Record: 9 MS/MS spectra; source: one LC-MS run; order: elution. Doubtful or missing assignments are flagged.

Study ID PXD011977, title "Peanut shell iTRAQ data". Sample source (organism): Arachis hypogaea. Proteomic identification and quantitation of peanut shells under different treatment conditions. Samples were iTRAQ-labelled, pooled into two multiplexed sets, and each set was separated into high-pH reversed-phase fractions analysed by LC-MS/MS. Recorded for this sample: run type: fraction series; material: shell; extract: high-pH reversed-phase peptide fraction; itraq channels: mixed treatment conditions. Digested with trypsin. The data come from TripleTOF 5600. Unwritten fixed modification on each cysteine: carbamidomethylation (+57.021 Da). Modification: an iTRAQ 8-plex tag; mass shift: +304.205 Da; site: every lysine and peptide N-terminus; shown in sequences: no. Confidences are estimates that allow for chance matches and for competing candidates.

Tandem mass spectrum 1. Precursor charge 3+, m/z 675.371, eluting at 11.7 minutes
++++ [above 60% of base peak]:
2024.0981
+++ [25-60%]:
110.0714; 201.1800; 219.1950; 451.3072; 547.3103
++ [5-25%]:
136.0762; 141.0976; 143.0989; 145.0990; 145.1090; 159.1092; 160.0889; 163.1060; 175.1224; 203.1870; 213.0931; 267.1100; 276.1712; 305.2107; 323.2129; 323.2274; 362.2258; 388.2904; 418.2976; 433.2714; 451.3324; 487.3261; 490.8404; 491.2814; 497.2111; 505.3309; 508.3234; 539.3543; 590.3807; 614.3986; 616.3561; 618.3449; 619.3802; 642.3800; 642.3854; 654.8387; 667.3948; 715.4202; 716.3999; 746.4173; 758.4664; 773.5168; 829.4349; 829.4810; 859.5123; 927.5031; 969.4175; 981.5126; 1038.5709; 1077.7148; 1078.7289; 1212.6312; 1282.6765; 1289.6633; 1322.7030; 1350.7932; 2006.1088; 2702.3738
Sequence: LSHVATEEHVQEAIR via the M+1 peak, probability 0.55
Fragment matches: imm(H) 110.0714 | y1 175.1224 | whole tag 305.2107 | b4-H2O++ 362.2258 | b1 418.2976 | b2-H2O 487.3261 | b2 505.3309 | a3 614.3986 | b3 642.3854 | b9++ 654.8387 | y6 715.4202 | y8 981.5126

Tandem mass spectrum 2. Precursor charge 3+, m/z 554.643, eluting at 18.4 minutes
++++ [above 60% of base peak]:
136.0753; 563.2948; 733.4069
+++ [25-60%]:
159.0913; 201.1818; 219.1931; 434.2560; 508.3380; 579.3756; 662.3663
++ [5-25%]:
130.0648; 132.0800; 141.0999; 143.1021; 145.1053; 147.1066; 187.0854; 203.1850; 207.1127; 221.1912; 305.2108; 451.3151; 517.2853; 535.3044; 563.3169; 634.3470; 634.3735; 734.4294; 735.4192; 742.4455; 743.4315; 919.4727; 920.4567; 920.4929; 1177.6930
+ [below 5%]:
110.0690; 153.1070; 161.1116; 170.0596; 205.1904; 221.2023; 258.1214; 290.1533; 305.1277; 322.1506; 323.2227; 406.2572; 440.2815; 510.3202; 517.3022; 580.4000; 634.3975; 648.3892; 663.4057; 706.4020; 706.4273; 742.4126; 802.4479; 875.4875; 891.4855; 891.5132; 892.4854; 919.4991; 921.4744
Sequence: EEVAWYAGK via the M+1 peak, probability 0.99
Fragment matches: imm(Y) 136.0753 | imm(W) 159.0913 | internal-AW 258.1214 | whole tag 305.2108 | a1 406.2572 | b1 434.2560 | y1 451.3151 | y2 508.3380 | a2 535.3044 | b2 563.2948 | y3 579.3756 | a3 634.3735 | b3 662.3663 | b4 733.4069 | y4 742.4455 | a5 891.4855 | a5 iso1 892.4854 | b5 919.4727

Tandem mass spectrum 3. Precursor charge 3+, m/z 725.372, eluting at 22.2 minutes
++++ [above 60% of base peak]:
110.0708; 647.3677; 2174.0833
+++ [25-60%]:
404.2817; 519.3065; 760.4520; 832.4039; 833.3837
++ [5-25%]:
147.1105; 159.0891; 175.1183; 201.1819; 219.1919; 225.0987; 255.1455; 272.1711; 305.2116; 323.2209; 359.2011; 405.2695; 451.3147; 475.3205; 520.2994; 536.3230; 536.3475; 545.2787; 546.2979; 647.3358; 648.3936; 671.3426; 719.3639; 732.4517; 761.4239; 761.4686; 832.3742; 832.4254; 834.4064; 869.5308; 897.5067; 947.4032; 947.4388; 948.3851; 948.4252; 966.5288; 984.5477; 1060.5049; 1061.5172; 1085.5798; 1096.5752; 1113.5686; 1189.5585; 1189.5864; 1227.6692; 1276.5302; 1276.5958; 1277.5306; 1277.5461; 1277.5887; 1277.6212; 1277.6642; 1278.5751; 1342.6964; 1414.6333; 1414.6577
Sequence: VDQLHSEIN(deam)GTEWSPR via the M+1 peak, probability 0.90
Fragment matches: imm(H) 110.0708 | imm(W) 159.0891 | y1 175.1183 | internal-HS 225.0987 | y2-NH3 255.1455 | y2 272.1711 | whole tag 305.2116 | y3 359.2011 | b1 404.2817 | b2 519.3065 | y4 545.2787 | b3 647.3677 | b9++ 671.3426 | parent-NH3+++ 719.3639 | a4 732.4517 | b4 760.4520 | y7 832.4039 | b5 897.5067 | y8 947.4388 | b6-H2O 966.5288 | b6 984.5477 | y9 1060.5049 | y9 iso1 1061.5172 | b7-NH3 1096.5752 | b7 1113.5686 | y10 1189.5585 | y11 1276.5958 | y11 iso1 1277.5887

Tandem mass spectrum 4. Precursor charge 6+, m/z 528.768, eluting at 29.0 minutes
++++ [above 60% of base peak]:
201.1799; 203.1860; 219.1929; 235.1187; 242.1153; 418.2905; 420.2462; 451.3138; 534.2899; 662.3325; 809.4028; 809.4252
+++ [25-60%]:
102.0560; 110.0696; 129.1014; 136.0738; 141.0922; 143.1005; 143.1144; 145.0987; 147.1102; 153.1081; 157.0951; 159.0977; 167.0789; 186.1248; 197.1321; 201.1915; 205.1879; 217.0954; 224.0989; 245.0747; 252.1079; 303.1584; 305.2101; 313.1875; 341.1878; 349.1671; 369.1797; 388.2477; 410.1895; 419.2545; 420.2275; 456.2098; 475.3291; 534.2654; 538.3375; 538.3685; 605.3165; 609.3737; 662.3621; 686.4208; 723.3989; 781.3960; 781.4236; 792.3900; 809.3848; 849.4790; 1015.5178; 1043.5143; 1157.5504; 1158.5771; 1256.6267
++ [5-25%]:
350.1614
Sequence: NN(deam)AGFPHNVVFDEDEIPSGVDASK, probability 0.70 / N(deam)NAGFPHNVVFDEDEIPSGVDASK, probability 0.15
Fragment matches, taking the likeliest candidate: imm(H) 110.0696 | whole tag 305.2101 | internal-NVV 313.1875 | b1 419.2545 | y1 451.3138 | b2 534.2899 | y2 538.3375 | b3 605.3165 | y3 609.3737 | b4 662.3325 | b5-NH3 792.3900 | b5 809.4028 | a7 1015.5178 | b7 1043.5143 | b8 1157.5504 | b9 1256.6267

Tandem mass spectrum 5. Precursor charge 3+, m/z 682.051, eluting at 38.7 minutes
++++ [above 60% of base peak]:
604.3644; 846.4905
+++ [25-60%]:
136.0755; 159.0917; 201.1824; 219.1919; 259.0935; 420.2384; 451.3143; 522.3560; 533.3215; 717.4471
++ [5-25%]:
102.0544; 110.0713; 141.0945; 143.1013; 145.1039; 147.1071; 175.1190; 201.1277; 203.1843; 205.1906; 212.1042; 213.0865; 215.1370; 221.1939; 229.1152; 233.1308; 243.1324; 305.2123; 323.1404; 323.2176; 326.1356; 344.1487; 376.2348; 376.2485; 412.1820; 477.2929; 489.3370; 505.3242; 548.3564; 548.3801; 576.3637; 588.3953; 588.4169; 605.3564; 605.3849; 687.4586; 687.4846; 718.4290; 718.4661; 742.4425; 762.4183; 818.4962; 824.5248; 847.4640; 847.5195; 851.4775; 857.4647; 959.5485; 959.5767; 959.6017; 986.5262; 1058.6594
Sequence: DLALELVEN(deam)GYAK, probability 0.90
Fragment matches: imm(E) 102.0544 | imm(Y) 136.0755 | internal-LE 243.1324 | whole tag 305.2123 | internal-VEN(deam)-H2O 326.1356 | internal-VEN(deam) 344.1487 | b1 420.2384 | y1 451.3143 | a2 505.3242 | y2 522.3560 | b2 533.3215 | a3 576.3637 | b3 604.3644 | b4 717.4471 | y4 742.4425 | a5 818.4962 | b5 846.4905 | y5 857.4647 | b6 959.5767 | y6 986.5262 | b7 1058.6594

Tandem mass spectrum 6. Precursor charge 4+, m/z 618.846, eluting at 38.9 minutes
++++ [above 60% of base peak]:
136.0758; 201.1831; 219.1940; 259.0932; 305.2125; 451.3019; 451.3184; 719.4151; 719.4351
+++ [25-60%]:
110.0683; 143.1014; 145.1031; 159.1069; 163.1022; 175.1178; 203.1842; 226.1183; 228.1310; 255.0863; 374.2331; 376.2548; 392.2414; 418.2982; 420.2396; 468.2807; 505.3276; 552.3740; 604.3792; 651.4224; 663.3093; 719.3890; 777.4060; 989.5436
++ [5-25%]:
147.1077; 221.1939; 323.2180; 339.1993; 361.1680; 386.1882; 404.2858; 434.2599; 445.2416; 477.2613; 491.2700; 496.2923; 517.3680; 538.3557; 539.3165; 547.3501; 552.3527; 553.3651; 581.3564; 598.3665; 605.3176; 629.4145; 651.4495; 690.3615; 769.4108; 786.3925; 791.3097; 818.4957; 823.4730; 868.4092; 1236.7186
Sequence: SLVDVGGGVGAVM(ox)N(deam)MIVTK, probability 0.45 / SLVDVGGGVGAVMNM(ox)IVTK via the M+1 peak, probability 0.20 / SLVDVGGGVGAVM(ox)NMIVTK via the M+1 peak, probability 0.15
Fragment matches, taking the likeliest candidate: whole tag 305.2125 | b1 392.2414 | y1 451.3184 | b2 505.3276 | y2 552.3740 | y3 651.4224 | b4 719.4151 | b5 818.4957 | b8 989.5436

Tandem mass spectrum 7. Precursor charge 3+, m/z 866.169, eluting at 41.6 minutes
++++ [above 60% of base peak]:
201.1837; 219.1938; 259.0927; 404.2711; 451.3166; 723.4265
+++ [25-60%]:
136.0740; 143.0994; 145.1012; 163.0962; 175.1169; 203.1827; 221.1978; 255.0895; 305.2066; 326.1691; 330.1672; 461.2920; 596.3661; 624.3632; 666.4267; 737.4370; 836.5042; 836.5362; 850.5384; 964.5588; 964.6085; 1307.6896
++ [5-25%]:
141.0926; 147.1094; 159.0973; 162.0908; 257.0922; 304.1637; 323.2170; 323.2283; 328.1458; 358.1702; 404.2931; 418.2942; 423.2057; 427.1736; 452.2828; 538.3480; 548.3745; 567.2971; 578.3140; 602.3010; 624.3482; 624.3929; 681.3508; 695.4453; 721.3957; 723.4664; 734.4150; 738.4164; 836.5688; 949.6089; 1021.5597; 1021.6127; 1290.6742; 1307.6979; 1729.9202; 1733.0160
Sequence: VGYVIQGNN(deam)GVAGIVLANTK, probability 0.80 / VGYVIQGN(deam)NGVAGIVLANTK, probability 0.10
Fragment matches, taking the likeliest candidate: imm(Y) 136.0740 | y1 451.3166 | a3 596.3661 | b3 624.3632 | b4 723.4265 | y4 737.4370 | b5 836.5042 | y5 850.5384 | y6 949.6089 | b6 964.5588 | b7 1021.6127 | b10-NH3 1290.6742 | b10 1307.6896 | b15-NH3 1729.9202

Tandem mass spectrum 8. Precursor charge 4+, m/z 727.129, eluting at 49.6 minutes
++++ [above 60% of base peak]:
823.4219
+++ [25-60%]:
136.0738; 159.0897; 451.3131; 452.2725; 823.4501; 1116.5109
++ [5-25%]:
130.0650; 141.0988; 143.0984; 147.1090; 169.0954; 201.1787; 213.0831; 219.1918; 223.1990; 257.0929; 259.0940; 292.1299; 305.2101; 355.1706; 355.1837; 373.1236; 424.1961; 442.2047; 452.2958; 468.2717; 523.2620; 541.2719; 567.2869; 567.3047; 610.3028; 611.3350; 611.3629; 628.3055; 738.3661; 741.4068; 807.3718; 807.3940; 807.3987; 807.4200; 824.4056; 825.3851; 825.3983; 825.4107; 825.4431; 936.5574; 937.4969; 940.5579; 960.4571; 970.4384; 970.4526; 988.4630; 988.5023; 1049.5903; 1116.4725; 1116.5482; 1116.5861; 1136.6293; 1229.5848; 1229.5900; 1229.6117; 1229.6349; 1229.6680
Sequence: FN(deam)GNSYQLPAWSVSILPDCK, probability 0.95
Fragment matches: imm(Y) 136.0738 | imm(W) 159.0897 | internal-PA 169.0954 | whole tag 305.2101 | y3-NH3++ 355.1706 | internal-PAWS 442.2047 | y1 451.3131 | b1 452.2725 | internal-PAWSV 541.2719 | b2 567.3047 | y2 611.3350 | internal-PAWSVS 628.3055 | b4 738.3661 | b5-H2O 807.3940 | y4 823.4219 | b5 825.3983 | b6-H2O 970.4526 | b6 988.4630 | y6 1049.5903 | b7 1116.5109 | y7 1136.6293 | b8 1229.6117

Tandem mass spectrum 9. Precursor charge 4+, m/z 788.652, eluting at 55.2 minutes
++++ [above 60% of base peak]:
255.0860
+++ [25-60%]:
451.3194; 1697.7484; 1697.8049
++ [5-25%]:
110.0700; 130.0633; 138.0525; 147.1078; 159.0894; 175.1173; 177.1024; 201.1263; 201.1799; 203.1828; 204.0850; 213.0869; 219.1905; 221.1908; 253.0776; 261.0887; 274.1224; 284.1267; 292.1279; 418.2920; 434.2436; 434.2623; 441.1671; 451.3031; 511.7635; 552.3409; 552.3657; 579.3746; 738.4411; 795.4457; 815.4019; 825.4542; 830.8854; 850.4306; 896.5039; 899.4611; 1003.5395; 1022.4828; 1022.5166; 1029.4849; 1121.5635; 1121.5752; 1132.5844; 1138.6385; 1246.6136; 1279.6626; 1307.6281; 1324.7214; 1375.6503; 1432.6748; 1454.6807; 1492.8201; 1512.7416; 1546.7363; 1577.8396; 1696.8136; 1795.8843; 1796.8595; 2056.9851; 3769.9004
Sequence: EHGHAGEVWFGADVMEVVASWTK via the M+1 peak, probability 0.99
Fragment matches: imm(H) 110.0700 | imm(W) 159.0894 | b1 434.2623 | y1 451.3194 | y2 552.3657 | y3 738.4411 | y5 896.5039 | b7 1022.4828 | b8 1121.5635 | b9 1307.6281 | b13 1697.8049 | b14 1796.8595 | b16 2056.9851